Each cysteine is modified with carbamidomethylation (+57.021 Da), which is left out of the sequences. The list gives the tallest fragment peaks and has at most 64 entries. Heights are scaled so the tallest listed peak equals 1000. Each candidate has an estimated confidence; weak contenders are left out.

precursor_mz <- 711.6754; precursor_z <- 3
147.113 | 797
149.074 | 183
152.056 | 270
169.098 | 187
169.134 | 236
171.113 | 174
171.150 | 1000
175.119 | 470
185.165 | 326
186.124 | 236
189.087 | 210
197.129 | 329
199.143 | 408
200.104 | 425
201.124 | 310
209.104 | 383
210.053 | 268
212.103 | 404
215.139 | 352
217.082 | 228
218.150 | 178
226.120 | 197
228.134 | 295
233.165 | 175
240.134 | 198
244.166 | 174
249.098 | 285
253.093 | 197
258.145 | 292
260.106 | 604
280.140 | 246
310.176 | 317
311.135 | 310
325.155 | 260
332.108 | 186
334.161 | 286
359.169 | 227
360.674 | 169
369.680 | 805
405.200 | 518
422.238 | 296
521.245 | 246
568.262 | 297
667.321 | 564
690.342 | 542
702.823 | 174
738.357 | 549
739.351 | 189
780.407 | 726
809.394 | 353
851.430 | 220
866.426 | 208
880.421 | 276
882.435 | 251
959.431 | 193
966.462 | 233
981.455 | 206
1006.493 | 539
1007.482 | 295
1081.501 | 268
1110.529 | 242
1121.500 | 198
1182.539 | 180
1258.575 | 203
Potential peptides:
1. VVQAQYWHDPNQVEEYK, near certain
Modified residues: none
Chemical formula: C97H137N25O30
Mass error: +3.8 ppm
Intensity explained: 22%
Backbone bonds with an ion: 8 of 16
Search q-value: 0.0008
Protein match: Palmitoyl-protein thioesterase 1 (ppt-1, Q20390)
Protein's organism: Caenorhabditis elegans
Observed mass: 2132.004 Da
Order not fixed by the main ion series: Q3-W7, P10-Q12
Peak annotations:
147.113,y1+
171.150,a2+
199.143,b2+
310.176,y2+
568.262,y4+
667.321,y5+
959.431,y15-NH3++
1006.493,y8+
1121.500,y9+
1258.575,y10+

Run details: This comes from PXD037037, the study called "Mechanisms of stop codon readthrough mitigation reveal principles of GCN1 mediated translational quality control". The study's record names Caenorhabditis elegans and Homo sapiens. The proteins were cleaved with trypsin. Acquisition details: instrument Q Exactive HF, fragmentation HCD.